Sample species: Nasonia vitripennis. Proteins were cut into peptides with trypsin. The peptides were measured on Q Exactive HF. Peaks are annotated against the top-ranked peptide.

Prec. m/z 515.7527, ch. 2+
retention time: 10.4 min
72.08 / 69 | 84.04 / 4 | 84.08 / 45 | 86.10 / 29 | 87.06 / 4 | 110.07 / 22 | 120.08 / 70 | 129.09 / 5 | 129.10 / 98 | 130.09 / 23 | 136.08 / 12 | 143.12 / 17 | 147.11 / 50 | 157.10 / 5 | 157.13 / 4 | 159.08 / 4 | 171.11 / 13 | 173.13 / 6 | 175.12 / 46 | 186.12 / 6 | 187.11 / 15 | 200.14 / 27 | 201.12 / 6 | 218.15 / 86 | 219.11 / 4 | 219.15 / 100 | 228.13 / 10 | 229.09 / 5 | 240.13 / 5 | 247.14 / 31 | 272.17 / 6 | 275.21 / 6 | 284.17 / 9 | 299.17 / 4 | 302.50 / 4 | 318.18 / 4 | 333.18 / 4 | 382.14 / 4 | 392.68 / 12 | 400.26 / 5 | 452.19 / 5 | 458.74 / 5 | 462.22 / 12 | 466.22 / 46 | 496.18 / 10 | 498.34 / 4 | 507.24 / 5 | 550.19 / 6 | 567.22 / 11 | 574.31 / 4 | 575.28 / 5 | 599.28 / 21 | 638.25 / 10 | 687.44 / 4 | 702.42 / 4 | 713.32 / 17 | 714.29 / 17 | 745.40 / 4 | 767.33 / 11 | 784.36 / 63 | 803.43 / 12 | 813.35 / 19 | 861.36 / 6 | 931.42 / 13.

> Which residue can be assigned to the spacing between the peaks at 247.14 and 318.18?
It works out to 71.04, which fits alanine (A) (residue mass 71.04).

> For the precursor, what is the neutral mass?
Applying (m/z − 1.00728) × 2 yields 1029.491 Da.

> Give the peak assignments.
y1 at 147.11 | y2 at 218.15 | y3 at 333.18 | y4 at 462.22 | y5 at 599.28 | y6 at 713.32 | y7 at 784.36 | y7++ at 392.68 | y8 at 931.42 | y8++ at 466.22 | b2 at 247.14 | b3 at 318.18 | b7 at 813.35 | y1-H2O at 129.10 | y1-NH3 at 130.09 | y2-H2O at 200.14 | y2-NH3 at 201.12 | y7-NH3 at 767.33 | a2 at 219.15 | parent-NH3++ at 507.24 | int. FA at 219.11 | int. HED at 382.14 | int. ANHE at 452.19 | int. NHED at 496.18 | immonium V at 72.08 | immonium E-H2O at 84.04 | immonium K-NH3 at 84.08 | immonium N at 87.06 | immonium H at 110.07 | immonium F at 120.08

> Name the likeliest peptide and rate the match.
VFANHEDAK
Est. probability: 0.99

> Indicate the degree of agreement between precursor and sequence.
We calculate m/z 515.7513, so the error is +2.8 ppm.

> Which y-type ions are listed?
y1, y2, y3, y4, y5, y6, y7 and y8.

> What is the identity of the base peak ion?
That's a2 at m/z 219.15, in other words the first 2 residues (VF), charge 1+, minus CO.

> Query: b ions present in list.
b2, b3 and b7.